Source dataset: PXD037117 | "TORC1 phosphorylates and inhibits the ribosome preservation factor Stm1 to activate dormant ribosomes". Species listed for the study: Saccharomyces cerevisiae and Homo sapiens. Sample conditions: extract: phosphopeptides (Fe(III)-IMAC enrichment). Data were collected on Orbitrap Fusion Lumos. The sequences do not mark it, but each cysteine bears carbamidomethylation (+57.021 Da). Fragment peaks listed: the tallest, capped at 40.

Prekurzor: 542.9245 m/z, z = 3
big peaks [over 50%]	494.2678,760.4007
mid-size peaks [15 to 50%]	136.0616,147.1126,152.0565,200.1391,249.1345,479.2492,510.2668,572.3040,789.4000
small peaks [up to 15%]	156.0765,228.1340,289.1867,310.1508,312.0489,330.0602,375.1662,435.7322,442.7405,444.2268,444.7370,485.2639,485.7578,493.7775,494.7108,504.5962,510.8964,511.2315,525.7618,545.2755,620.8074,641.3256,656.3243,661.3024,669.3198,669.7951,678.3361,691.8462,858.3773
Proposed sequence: FNRENKVS[+79.9663]PADAAK
Est. probability: 99%
Molecular formula: C66H108N21O25P; Calculated mass: 1625.7563 Da; Precursor error: -2.8 ppm; Explained intensity: 40%; Backbone bonds with an ion: 6 of 13; Observed mass: 1625.752 Da; Stretches of unproven order: F1-N5, P9-D11
Assigned peaks:
* 147.1126 = y(1) +K
* 289.1867 = y(3) +AA
* 572.3040 = y(6) +PAD
* 661.3024 = b(5)
* 789.4000 = b(6) +K
* 444.7370 = b(7)++ +V
* 669.7951 = b(11)++
* 200.1391 = y(2)-H2O
* 641.3256 = y(7)-H3PO4
* 435.7322 = b(7)-H2O++
* 479.2492 = b(8)-H3PO4++
* 620.8074 = b(11)-H3PO4++
* 656.3243 = b(12)-H3PO4++
* 691.8462 = b(13)-H3PO4++
* 510.2668 = p-H3PO4+++